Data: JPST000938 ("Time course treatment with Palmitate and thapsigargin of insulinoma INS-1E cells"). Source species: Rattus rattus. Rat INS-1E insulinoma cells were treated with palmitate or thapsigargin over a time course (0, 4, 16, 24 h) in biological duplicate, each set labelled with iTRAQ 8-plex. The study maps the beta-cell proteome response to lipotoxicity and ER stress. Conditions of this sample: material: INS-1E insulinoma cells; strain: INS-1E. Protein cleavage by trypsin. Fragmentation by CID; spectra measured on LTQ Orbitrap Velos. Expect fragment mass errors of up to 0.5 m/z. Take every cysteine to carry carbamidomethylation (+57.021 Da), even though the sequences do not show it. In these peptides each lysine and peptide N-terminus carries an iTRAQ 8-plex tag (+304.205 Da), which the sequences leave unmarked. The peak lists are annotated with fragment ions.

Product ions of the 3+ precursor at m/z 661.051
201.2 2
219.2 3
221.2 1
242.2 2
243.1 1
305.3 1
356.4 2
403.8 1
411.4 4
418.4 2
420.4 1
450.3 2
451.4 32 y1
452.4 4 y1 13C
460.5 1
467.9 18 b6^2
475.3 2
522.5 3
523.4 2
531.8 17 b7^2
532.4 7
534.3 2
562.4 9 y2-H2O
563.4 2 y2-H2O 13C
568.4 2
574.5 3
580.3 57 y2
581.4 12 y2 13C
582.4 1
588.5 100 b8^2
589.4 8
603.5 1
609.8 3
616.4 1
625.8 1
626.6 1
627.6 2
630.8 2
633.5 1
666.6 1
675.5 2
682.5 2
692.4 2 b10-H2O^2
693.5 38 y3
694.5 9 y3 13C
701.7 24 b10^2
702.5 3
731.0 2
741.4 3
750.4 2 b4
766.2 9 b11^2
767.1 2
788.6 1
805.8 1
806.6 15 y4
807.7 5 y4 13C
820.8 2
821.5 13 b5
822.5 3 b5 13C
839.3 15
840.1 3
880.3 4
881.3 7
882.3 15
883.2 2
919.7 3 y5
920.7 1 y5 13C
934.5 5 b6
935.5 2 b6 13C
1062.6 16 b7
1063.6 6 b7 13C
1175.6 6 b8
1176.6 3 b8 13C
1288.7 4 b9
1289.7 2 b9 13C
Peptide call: DNSEALQILLEK [firm, 99%]
PTMs: only the fixed ones | Matched intensity: 77% | From protein: Transient receptor potential cation channel subfamily A member 1 (Trpa1, Q6RI86) | Protein positions: 177-188 | Measured neutral mass: 1980.131 Da | Order taken from the database: D1-E4